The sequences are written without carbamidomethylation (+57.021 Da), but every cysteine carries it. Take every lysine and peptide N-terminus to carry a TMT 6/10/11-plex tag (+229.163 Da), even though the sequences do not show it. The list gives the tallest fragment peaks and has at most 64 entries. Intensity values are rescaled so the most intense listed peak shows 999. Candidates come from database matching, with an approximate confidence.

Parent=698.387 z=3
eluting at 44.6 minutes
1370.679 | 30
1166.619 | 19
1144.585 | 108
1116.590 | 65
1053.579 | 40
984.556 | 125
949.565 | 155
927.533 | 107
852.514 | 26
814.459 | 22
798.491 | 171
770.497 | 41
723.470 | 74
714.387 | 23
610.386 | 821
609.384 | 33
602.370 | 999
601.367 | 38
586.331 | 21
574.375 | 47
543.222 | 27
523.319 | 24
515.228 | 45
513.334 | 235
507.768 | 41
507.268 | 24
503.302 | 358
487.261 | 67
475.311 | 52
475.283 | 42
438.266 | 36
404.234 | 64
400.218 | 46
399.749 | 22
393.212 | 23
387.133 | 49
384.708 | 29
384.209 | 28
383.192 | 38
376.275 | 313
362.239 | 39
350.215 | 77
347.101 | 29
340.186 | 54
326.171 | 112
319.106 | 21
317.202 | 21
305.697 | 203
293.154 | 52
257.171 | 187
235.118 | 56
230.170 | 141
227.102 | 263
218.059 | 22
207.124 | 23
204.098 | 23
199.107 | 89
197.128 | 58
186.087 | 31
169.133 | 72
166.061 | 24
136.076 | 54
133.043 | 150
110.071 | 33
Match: SSVVPVEGCPELPHK (firm, 99%)
Mods: only the fixed ones
Formula: C87[13C]8H155N21[15N]2O27S
Matched intensity: 87%
Bonds covered: 13 of 14
Species: Mus musculus
Observed mass: 2092.139 Da
Residues the ladder does not order: P5-V6
Matched peaks:
m/z 376.275: y1 +K
m/z 513.334: y2 +H
m/z 257.171: y2 2+
m/z 610.386: y3 +P
m/z 305.697: y3 2+
m/z 723.470: y4 +L
m/z 362.239: y4 2+
m/z 852.514: y5 +E
m/z 949.565: y6 +P
m/z 475.283: y6 2+
m/z 1166.619: y8 +GC
m/z 317.202: b1 +S
m/z 404.234: b2 +S
m/z 503.302: b3 +V
m/z 602.370: b4 +V
m/z 798.491: b6 +PV
m/z 927.533: b7 +E
m/z 984.556: b8 +G
m/z 1144.585: b9 +C
m/z 1370.679: b11 +PE
m/z 475.311: a3
m/z 574.375: a4
m/z 770.497: a6
m/z 1116.590: a9
m/z 169.133: int VP-CO
m/z 197.128: int VP
m/z 199.107: int PE-CO
m/z 207.124: int PH-CO
m/z 218.059: int GC
m/z 227.102: int PE
m/z 235.118: int PH
m/z 326.171: int PVE
m/z 340.186: int PEL
m/z 347.101: int EGC
m/z 383.192: int PVEG
m/z 387.133: int CPE
m/z 543.222: int PVEGC
m/z 110.071: H immonium
m/z 133.043: C(cam) immonium
m/z 230.170: whole tag

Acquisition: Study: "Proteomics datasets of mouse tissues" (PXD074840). Taxonomy: Mus musculus. Sample details: strain: C57BL/6N; sex: male and female mixed in TMT set. Proteins were cut into peptides with trypsin. Spectra were recorded on Orbitrap Exploris 240 using HCD fragmentation.